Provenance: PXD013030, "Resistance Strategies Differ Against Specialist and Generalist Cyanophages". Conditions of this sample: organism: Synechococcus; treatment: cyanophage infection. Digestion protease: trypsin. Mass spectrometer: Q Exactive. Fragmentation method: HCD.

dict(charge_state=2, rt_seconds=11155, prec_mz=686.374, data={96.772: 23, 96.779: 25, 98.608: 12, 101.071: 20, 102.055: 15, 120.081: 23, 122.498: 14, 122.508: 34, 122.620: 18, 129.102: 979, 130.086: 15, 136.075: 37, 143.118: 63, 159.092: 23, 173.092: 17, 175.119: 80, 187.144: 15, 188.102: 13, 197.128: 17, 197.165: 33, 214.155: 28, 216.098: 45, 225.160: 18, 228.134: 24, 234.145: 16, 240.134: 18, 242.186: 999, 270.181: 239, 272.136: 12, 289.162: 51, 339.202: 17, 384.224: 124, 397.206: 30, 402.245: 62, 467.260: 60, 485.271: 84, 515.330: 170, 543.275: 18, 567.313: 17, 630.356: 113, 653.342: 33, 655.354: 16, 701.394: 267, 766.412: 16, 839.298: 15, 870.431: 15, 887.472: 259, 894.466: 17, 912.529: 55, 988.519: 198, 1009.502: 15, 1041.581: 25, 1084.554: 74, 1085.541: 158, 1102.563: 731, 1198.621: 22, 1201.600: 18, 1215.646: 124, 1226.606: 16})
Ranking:
1) [+57.0215]-VLNTWADILNR	0.40
2) [+57.0215]-VINTWADIINR	0.40
The sequence fits with Ile and with Leu.
Observed mass: 1370.733 Da
Assignments (best match): y1 +R (175.119) | y2 +N (289.162) | y3 +L (402.245) | y4 +I (515.330) | y5 +D (630.356) | y6 +A (701.394) | y7 +W (887.472) | y8 +T (988.519) | y9 +N (1102.563) | y10 +L (1215.646) | b2 +[+57.0215]-VL (270.181) | b3 +N (384.224) | b4 +T (485.271) | y2-NH3 (272.136) | y9-H2O (1084.554) | y9-NH3 (1085.541) | y9-NH3++ (543.275) | y10-NH3 (1198.621) | b4-H2O (467.260) | b5-H2O (653.342) | a1 (129.102) | a2 (242.186) | int NT-CO (188.102) | int NT (216.098) | int LN (228.134) | Imm-W (159.092)